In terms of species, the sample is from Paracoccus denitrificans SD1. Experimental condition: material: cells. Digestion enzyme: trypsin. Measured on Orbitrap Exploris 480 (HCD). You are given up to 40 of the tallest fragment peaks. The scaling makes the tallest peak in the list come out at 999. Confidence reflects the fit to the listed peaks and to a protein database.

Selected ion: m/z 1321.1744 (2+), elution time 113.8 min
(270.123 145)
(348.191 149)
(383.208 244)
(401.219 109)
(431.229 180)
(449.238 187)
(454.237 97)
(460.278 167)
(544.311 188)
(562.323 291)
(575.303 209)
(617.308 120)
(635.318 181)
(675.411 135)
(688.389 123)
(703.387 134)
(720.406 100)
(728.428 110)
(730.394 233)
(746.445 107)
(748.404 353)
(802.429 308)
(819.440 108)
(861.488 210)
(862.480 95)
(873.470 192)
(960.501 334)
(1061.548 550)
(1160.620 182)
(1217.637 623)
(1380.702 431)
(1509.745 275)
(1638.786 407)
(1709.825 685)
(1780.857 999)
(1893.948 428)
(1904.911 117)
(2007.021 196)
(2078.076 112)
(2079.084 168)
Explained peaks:
m/z 460.278: y4
m/z 575.303: y5
m/z 688.389: y6
m/z 802.429: y7
m/z 873.470: y8
m/z 960.501: y9
m/z 1061.548: y10
m/z 1160.620: y11
m/z 1217.637: y12
m/z 1380.702: y13
m/z 1509.745: y14
m/z 1638.786: y15
m/z 1709.825: y16
m/z 1780.857: y17
m/z 1893.948: y18
m/z 2007.021: y19
m/z 2078.076: y20
m/z 401.219: b3
m/z 635.318: b5
m/z 748.404: b6
m/z 861.488: b7
m/z 270.123: b2-18
m/z 383.208: b3-18
m/z 617.308: b5-18
m/z 730.394: b6-18
m/z 720.406: a6
m/z 348.191: int LYA
m/z 449.238: int TLYA
m/z 2079.084: y20 isotope
Proposed peptide: WTLYALIAAEEYGVTSANIDELAK [99%]
PTMs: none; Theoretical neutral mass: 2640.3323 Da; Mass error: +0.7 ppm; Intensity explained: 84%; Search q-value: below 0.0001; Protein match: L-aspartate-binding protein / L-glutamate-binding protein / L-glutamine-binding protein / L-asparagine-binding protein (Pden_0793, A1B061); Measured neutral mass: 2640.334 Da; Order taken from the database: W1-L3, E21-K24